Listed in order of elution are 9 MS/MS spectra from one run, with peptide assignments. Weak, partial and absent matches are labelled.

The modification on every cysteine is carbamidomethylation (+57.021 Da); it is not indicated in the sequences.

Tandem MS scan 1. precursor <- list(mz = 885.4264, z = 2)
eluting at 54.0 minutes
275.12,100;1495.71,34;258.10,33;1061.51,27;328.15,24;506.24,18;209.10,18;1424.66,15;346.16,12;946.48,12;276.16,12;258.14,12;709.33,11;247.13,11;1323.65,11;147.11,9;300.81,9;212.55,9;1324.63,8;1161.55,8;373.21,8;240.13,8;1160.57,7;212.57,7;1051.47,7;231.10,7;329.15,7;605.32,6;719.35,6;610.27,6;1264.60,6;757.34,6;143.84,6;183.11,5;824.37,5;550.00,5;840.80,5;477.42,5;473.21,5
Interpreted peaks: 147.11 [y1 +K]; 276.16 [y2 +E]; 506.24 [y4 +TE]; 605.32 [y5 +V]; 719.35 [y6 +N]; 946.48 [y8 +NL]; 1061.51 [y9 +N[Deamidated]]; 1160.57 [y10 +V]; 1323.65 [y11 +Y]; 1424.66 [y12 +T]; 1495.71 [y13 +A]; 275.12 [b2 +HH]; 346.16 [b3 +A]; 610.27 [b5 +TY]; 709.33 [b6 +V]; 824.37 [b7 +N[Deamidated]]; 1264.60 [b11]; 258.14 [y2-18]; 328.15 [b3-18]; 247.13 [a2]; 209.10 [int(HA)]; 231.10 [int(TE)]; 473.21 [int(HATY)]
Peptide matches:
1. HHATYVN[Deamidated]NLNVTEEK, confident
Calculated monoisotopic mass: 1768.8380 Da
Intensity explained: 73%
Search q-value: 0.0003

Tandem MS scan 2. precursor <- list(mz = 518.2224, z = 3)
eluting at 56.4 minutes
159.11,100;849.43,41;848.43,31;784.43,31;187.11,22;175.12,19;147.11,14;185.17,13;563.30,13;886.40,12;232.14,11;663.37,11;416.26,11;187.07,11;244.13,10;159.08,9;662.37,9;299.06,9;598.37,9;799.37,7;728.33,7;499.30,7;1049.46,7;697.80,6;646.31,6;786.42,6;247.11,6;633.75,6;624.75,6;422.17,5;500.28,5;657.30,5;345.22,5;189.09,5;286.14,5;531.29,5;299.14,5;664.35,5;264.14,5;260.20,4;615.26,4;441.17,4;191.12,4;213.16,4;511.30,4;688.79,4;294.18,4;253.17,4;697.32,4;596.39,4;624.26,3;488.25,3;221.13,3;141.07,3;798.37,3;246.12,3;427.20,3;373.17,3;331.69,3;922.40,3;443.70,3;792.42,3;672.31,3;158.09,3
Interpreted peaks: 147.11 [y1 +K]; 422.17 [y3 +CD]; 672.31 [y5 +LH]; 624.26 [y10(2+)]; 697.80 [y11(2+) +F]; 159.08 [b2 +GT]; 441.17 [b8(2+)]; 244.13 [y2-18]; 615.26 [y10-18(2+)]; 688.79 [y11-18(2+)]; 141.07 [b2-18]
Peptide matches:
1. GTFAHLSELHCDK plus a calcium ion in place of two protons (+37.947 Da), site not determined, possible

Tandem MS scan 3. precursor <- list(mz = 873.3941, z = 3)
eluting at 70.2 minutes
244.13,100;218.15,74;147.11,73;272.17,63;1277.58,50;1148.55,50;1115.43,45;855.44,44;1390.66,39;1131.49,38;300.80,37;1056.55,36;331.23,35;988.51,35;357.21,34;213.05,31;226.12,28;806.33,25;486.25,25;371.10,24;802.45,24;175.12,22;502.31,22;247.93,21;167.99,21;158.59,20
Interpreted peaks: 147.11 [y1 +K]; 218.15 [y2 +A]; 331.23 [y3 +L]; 802.45 [y7]; 988.51 [y9 +AD]; 1148.55 [y10 +C]; 1277.58 [y11 +E]; 1390.66 [y12 +L]; 1131.49 [y19(2+)]; 357.21 [b3 +IN[Deamidated]K]; 486.25 [b4 +E]; 806.33 [b6 +CC]; 1115.43 [b9 +HGD]; 244.13 [int(N[Deamidated]K)]
Peptide matches:
1. IN[Deamidated]KECCHGDLLECADDRAELAK, probable
Calculated monoisotopic mass: 2617.1571 Da
Intensity explained: 64%
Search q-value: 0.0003
Taxon: Rattus norvegicus

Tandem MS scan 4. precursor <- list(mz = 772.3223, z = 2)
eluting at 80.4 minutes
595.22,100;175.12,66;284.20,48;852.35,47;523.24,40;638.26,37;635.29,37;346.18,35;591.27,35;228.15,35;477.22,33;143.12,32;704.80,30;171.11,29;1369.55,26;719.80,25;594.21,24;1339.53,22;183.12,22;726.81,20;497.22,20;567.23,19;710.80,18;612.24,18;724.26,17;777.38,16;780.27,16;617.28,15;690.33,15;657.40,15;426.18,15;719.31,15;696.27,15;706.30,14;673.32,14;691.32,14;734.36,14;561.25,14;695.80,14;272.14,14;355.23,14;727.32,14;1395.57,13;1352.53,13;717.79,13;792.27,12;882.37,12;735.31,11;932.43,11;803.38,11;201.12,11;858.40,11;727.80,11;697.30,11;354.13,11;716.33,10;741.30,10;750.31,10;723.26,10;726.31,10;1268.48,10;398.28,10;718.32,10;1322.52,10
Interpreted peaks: 175.12 [y1 +R]; 346.18 [y3 +GN]; 477.22 [y4 +M]; 635.29 [y6 +GT]; 734.36 [y7 +V]; 595.22 [y11(2+)]; 171.11 [b2 +GI]; 284.20 [b3 +L]; 355.23 [b4 +A]; 594.21 [b6 +AD[Cation:Fe]]; 723.26 [b7 +E]; 272.14 [y2-17]; 561.25 [y5-17]; 617.28 [y6-18]; 803.38 [y8-18]; 932.43 [y9-18]; 792.27 [b8-18]; 143.12 [a2]
Peptide matches:
1. GILAADESVGTMGNR with an iron(III) ion in place of three protons (+52.911 Da); the site is not settled, probable
Taxon: Rattus norvegicus

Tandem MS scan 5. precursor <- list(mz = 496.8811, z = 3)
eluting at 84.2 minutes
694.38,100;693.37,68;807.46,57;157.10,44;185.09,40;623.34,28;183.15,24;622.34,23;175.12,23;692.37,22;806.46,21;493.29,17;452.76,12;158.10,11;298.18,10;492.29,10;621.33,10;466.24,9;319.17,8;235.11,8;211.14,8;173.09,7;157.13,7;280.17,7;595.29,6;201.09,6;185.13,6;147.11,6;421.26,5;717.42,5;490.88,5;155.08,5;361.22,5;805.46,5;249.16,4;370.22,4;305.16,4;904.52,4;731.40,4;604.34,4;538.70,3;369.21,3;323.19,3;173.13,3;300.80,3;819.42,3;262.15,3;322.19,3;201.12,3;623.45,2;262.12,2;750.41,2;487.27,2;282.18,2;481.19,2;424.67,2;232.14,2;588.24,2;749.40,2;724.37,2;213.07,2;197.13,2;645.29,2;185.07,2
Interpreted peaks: 175.12 [y1 +R]; 232.14 [y2 +G]; 319.17 [y3 +S]; 466.24 [y4 +F]; 595.29 [y5 +E]; 481.19 [y8(2+) +QAE[Cation:Ca]]; 538.70 [y9(2+) +D]; 588.24 [y10(2+) +V]; 201.09 [b2 +EA]; 173.09 [a2]; 490.88 [parent-18(3+)]
Peptide matches:
1. EALVDQAEEFSGR plus a calcium ion in place of two protons (+37.947 Da), site not determined, possible

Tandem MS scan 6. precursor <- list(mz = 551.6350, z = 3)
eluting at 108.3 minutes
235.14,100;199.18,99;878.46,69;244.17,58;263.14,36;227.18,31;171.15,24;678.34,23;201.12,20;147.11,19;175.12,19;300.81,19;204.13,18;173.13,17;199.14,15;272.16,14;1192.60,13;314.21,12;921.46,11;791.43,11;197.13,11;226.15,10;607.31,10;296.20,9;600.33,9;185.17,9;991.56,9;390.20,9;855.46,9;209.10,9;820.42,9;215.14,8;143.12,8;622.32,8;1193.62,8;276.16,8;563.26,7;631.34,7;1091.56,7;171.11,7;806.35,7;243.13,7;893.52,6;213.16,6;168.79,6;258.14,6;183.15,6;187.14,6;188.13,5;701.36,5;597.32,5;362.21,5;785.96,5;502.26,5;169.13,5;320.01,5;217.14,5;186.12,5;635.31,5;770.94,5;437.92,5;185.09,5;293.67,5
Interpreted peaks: 147.11 [y1 +K]; 204.13 [y2 +G]; 622.32 [y6]; 820.42 [y8 +PT]; 921.46 [y9 +T]; 1091.56 [y11 +GI]; 1192.60 [y12 +T]; 263.14 [b2 +YV]; 362.21 [b3 +V]; 186.12 [y2-18]; 235.14 [a2]; 258.14 [int(VTG)]; 272.16 [int(TGI)]
Peptide matches:
1. YVVVTGITPTPLGEGK, carrying a sodium ion in place of a proton (+21.982 Da) at an undetermined site, probable

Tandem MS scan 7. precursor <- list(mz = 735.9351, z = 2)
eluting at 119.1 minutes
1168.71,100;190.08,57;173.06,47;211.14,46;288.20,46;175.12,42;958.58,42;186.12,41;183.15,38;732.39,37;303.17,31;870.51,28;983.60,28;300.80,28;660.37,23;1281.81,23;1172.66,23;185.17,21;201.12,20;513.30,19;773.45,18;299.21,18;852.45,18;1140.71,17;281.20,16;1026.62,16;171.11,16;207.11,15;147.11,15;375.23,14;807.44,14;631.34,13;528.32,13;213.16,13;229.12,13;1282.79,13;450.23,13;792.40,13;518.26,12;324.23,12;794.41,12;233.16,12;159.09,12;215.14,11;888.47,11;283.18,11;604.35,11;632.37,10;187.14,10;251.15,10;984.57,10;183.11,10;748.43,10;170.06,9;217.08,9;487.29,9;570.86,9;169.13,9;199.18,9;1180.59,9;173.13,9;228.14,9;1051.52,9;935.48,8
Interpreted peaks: 190.08 [y2 +GN]; 303.17 [y3 +I]; 513.30 [y5 +PI]; 1172.66 [y12]; 186.12 [b2 +GK]; 299.21 [b3 +L]; 748.43 [b8]; 958.58 [b10 +PL]; 528.32 [b11(2+) +P]; 1168.71 [b12 +I]; 1281.81 [b13 +I]; 173.06 [y2-17]; 281.20 [b3-18]; 1140.71 [a12]; 324.23 [int(LPI)]; 450.23 [int(PPGPT)]
Peptide matches:
1. GKLPPGPTPLPIIGN, confident
Calculated monoisotopic mass: 1469.8606 Da
Intensity explained: 38%
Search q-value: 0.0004
Specificity: one end was not made by the enzyme

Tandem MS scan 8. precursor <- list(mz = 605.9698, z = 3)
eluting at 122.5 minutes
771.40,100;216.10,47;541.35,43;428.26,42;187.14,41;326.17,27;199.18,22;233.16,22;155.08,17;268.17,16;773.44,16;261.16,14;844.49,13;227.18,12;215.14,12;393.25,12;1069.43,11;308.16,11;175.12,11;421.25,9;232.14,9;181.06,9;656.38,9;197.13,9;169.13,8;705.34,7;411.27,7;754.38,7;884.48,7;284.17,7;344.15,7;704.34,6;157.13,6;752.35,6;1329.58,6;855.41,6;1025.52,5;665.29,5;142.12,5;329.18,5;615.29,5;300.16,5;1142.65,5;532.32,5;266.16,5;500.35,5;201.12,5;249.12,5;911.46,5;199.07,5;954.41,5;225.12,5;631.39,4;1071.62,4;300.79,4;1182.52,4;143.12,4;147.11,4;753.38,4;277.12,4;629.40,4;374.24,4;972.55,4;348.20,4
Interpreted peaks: 175.12 [y1 +R]; 615.29 [y5]; 752.35 [y6 +H]; 954.41 [y8 +SD]; 1069.43 [y9 +D]; 1182.52 [y10 +I]; 1329.58 [y11 +F]; 665.29 [y11(2+)]; 227.18 [b2 +IL]; 374.24 [b3 +F]; 844.49 [b7-18]; 199.18 [a2]
Peptide matches:
1. ILFIFIDSDHTD[Dehydrated]NQR, unlikely
2. ILFIFIDSDHT[Dehydrated]DNQR, unlikely
The site of the modification is ambiguous.

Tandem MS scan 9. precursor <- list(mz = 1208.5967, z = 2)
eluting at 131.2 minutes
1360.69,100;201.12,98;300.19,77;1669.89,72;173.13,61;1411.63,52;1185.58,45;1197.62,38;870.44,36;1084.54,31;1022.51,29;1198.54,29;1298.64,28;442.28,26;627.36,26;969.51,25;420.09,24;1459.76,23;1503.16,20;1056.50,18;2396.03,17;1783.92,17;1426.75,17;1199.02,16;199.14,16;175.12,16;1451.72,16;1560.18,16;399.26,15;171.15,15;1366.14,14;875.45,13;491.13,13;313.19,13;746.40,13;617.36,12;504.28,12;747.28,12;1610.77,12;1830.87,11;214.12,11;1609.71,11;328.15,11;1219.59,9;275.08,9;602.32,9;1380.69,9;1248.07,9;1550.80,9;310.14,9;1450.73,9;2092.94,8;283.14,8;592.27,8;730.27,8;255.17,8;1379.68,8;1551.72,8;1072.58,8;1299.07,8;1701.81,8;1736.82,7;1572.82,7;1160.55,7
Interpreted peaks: 175.12 [y1 +R]; 442.28 [y4 +PLG]; 627.36 [y6 +GQ]; 870.44 [y9 +GAD]; 969.51 [y10 +V]; 1084.54 [y11 +D]; 1197.62 [y12 +L]; 1360.69 [y13 +Y]; 1459.76 [y14 +V]; 1572.82 [y15 +L]; 1669.89 [y16 +P]; 1783.92 [y17 +N]; 747.28 [b8]; 1056.50 [b11 +PLV]; 730.27 [b8-17]; 283.14 [int(GQP)]
Peptide matches:
1. GAN[Deamidated]SSSQNPLVYLDVGADGQPLGR, likely
2. GANSSSQ[Deamidated]NPLVYLDVGADGQPLGR, unlikely
The site of the modification is ambiguous.
Taxon: Rattus norvegicus

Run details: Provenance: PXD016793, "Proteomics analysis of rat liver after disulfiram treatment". The specimen is from Rattus norvegicus. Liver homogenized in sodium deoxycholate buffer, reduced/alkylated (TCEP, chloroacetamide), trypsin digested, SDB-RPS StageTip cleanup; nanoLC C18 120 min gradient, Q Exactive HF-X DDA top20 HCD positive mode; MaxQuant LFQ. Experimental condition: strain: Sprague-Dawley; material: liver; treatment: none (standard diet alone); dose: 0 mg/kg body weight; medium: standard diet; time: 12 weeks. Cleaved with trypsin. The technique used to fragment the peptides was HCD.